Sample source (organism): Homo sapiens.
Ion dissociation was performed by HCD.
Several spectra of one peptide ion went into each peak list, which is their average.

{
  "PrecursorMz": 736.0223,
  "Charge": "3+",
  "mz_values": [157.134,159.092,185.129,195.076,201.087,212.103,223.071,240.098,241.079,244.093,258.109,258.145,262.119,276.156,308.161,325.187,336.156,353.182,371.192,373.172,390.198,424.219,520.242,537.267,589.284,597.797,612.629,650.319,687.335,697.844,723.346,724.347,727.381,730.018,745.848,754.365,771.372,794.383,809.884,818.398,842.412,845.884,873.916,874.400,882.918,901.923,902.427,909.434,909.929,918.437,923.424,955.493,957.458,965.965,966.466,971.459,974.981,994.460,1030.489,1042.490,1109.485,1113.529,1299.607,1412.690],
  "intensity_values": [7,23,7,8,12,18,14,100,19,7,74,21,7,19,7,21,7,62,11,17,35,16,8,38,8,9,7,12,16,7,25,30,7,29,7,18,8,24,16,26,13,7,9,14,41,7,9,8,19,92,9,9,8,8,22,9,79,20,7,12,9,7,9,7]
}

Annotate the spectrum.
m/z 276.16: y2 +EK
m/z 390.20: y3 +N
m/z 537.27: y4 +F
m/z 723.35: y5 +W
m/z 794.38: y6 +A
m/z 923.42: y7 +E
m/z 994.46: y8 +A
m/z 1109.49: y9 +D
m/z 754.37: y12^2 +NRK
m/z 818.40: y13^2 +Q
m/z 882.92: y14^2 +E
m/z 918.44: y15^2 +A
m/z 612.63: y15^3
m/z 974.98: y16^2 +L
m/z 650.32: y16^3
m/z 258.11: b2 +EQ
m/z 371.19: b3 +L
m/z 1412.69: b12
m/z 965.97: b16^2
m/z 258.15: y2-18
m/z 373.17: y3-17
m/z 520.24: y4-17
m/z 745.85: y12-17^2
m/z 809.88: y13-17^2
m/z 873.92: y14-18^2
m/z 874.40: y14-17^2
m/z 909.43: y15-18^2
m/z 909.93: y15-17^2
m/z 966.47: y16-17^2
m/z 240.10: b2-18
m/z 241.08: b2-17
m/z 353.18: b3-18
m/z 424.22: b4-18
m/z 597.80: b10-18^2
m/z 697.84: b12-18^2
m/z 730.02: p-18^3
m/z 157.13: int LA-28
m/z 185.13: int LA
m/z 201.09: int AE
m/z 244.09: int NE
m/z 262.12: int FN
m/z 159.09: immonium W

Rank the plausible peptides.
EQLAEQNRKDAEAWFNEK (prob. 0.99)